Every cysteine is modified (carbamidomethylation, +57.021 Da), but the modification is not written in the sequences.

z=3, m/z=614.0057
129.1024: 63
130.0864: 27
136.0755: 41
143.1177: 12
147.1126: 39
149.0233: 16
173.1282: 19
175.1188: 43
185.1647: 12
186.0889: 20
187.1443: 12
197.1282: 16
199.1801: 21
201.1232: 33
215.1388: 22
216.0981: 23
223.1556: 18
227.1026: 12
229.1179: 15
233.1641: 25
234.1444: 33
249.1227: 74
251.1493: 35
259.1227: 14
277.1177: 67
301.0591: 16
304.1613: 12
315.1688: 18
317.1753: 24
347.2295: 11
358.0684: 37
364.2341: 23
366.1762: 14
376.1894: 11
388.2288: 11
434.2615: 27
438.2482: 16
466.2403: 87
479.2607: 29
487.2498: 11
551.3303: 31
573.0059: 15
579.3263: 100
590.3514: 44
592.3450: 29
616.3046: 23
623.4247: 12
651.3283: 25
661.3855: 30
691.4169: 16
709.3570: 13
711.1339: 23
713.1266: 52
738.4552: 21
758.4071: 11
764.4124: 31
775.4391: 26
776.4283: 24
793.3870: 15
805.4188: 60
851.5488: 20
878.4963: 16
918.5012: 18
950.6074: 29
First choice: SQIHIPELFNAGVSLSK
How sure: firm
Competing matches: none
PTMs: none | Monoisotopic mass: 1838.9890 Da | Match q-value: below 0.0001 | Protein: Dimethylargininase (A0A5K4F1Q9) | Protein positions: 252-268 | Species: Schistosoma mansoni
Peak annotations:
129.10: y1-H2O
130.09: y1-NH3
147.11: y1
216.10: b2
234.14: y2
315.17: int(AGVS)
347.23: y3
364.23: int(IHI)
434.26: y4
438.25: a4
466.24: b4
551.33: a5
579.33: b5
590.35: y6
661.39: y7
758.41: y8-NH3
775.44: y8
805.42: b7
918.50: b8

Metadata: Sample organism: Schistosoma mansoni. Sample details: material: male head; time: adult, 45 days after mouse infection; sex: male. Proteins were proteolysed with trypsin.